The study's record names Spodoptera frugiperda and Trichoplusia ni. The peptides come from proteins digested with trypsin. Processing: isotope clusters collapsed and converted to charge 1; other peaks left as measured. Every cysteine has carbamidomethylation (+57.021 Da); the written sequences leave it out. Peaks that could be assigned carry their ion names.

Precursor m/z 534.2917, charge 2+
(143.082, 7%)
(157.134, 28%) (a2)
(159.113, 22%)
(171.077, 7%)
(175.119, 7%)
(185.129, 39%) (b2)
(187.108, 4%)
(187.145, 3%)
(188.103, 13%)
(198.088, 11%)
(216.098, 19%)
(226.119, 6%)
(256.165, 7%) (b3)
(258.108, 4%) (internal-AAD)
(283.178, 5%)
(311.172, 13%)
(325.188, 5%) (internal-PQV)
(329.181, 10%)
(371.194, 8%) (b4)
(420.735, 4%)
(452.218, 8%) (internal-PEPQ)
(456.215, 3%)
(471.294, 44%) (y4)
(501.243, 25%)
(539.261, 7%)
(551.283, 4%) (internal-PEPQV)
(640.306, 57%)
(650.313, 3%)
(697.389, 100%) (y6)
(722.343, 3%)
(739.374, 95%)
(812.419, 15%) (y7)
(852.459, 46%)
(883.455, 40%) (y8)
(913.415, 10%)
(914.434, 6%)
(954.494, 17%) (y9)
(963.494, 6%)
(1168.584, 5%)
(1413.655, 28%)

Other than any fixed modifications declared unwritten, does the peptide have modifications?
Modifications to report: none.

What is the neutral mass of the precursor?
The calculation (m/z − 1.00728) × 2 returns 1066.569 Da.

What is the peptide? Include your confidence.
{"LAADPEPQVK": "99%"}

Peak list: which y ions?
y4, y6, y7, y8 and y9.

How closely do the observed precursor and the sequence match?
Compared with the calculated m/z (534.2902), the error amounts to +2.8 ppm.